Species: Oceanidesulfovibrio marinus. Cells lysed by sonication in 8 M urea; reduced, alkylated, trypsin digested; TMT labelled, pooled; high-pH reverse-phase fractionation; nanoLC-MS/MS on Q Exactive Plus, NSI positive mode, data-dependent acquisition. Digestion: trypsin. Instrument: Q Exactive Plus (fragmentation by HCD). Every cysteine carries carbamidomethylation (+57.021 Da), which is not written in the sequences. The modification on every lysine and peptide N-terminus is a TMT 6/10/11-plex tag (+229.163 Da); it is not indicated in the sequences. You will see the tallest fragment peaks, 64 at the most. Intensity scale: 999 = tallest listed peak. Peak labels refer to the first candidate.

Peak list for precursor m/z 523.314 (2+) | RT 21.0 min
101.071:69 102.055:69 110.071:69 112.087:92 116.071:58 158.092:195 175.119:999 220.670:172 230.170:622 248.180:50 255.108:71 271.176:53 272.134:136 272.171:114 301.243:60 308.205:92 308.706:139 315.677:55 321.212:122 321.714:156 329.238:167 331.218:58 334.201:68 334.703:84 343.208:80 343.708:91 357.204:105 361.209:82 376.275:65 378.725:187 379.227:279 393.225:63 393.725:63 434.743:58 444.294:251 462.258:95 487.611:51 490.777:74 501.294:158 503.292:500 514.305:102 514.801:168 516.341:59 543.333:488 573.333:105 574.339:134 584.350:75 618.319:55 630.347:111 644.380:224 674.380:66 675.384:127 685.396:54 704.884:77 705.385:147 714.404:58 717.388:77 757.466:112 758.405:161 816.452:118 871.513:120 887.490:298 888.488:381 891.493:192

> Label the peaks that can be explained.
y1	175.119
y4	503.292
y5	618.319
y6	717.388
b1	329.238
b3	543.333
b4	644.380
b5	757.466
b6	871.513
y1-NH3	158.092
y2-NH3	272.134
a1	301.243
precursor-H2O^2+	514.305
precursor-NH3^2+	514.801
Imm-R-NH3	112.087
cleaved tag	230.170

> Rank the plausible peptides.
{"VVDTLNR": "99%"}

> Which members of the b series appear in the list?
b1, b3, b4, b5 and b6.

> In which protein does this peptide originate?
Dynamin family protein (E8L03_14545, A0ABX6NHM7), residues 473 to 479 (not unique: other genes encoding it, 1).

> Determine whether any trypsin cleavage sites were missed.
There are none.

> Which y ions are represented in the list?
y1, y4, y5 and y6.